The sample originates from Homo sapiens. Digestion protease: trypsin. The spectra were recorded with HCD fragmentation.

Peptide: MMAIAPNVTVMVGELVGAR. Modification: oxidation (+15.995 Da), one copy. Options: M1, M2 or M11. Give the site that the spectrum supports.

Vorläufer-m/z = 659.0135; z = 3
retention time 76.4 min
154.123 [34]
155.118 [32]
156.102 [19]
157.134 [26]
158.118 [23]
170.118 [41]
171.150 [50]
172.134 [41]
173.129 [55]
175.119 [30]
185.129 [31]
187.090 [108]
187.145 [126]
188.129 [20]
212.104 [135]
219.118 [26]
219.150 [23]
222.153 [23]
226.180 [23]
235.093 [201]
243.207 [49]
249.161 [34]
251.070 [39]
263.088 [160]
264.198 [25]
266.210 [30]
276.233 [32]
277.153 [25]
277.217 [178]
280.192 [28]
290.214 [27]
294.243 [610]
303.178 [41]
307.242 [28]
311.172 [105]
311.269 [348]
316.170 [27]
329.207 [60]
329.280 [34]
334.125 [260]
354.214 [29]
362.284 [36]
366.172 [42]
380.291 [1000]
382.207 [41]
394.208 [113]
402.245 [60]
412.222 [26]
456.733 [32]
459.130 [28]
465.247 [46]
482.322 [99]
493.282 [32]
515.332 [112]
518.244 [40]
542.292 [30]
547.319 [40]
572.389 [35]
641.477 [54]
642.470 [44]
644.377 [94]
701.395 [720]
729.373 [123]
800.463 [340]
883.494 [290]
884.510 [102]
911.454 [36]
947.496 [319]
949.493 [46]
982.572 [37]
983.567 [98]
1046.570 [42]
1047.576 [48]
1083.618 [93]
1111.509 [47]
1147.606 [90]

Localized to M11: MMAIAPNVTVM(+15.99)VGELVGAR. M11 fits b2 at 263.088, b3 at 334.125 and y9 at 947.496; the alternative, M2, fails to. The assignment to M11 agrees with b2 at 263.088, b3 at 334.125 and y9 at 947.496, while the assignment to M1 does not.

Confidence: 99%
Fragment assignments:
y1	175.12
a2	235.09
b2	263.09
y3	303.18
int(PNV)	311.17
int(MAI)	316.17
b3	334.13
int(APNV)	382.21
y4	402.25
int(PNVT)	412.22
y9-H2O^2	465.25
y5	515.33
b5	518.24
y6	644.38
y7	701.40
y8	800.46
b9-H2O	911.45
y9	947.50
y10-CH4SO	982.57
y10	1046.57
y10 isotope	1047.58
y11-CH4SO	1083.62
y11	1147.61